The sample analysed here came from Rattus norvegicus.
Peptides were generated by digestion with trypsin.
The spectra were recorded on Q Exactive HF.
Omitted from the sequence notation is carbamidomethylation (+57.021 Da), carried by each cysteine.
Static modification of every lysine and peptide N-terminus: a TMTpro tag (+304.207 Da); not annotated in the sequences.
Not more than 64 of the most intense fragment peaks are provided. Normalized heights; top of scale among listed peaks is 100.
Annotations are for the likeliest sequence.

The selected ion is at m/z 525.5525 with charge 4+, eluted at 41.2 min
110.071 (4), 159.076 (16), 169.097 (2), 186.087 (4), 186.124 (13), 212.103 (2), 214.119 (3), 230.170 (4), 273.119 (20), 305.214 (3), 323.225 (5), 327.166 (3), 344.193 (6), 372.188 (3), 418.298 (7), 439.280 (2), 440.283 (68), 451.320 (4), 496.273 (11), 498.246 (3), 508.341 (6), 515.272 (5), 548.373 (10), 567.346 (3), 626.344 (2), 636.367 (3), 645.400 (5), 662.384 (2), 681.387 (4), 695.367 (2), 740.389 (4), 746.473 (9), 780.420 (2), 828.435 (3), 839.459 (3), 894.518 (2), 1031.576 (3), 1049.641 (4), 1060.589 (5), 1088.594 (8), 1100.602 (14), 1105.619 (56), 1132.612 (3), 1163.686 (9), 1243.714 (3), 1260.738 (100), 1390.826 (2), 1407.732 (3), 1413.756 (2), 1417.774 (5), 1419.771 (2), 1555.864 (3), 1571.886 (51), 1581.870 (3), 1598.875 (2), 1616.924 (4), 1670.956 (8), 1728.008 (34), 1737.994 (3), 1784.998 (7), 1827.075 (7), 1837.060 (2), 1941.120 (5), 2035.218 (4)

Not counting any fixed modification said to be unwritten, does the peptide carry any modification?
No modifications to list.

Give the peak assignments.
451.320,y(1) +K
548.373,y(2) +P
746.473,y(4) +PT
1049.641,y(6) +FR
1163.686,y(7) +N
1260.738,y(8) +P
839.459,b(5)
1243.714,y(8)-17
515.272,internal PNFR
305.214,whole tag

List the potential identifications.
- SANVYPNFRPTPK (secure)

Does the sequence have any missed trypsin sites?
It has none.

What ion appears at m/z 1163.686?
The peak at m/z 1163.686 comes from y(7), that is, the last 7 residues (NFRPTPK), charge 1+.

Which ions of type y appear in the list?
y1, y2, y4, y6, y7 and y8.

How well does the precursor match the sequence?
The deviation from the calculated m/z of 525.5528 is -0.6 ppm.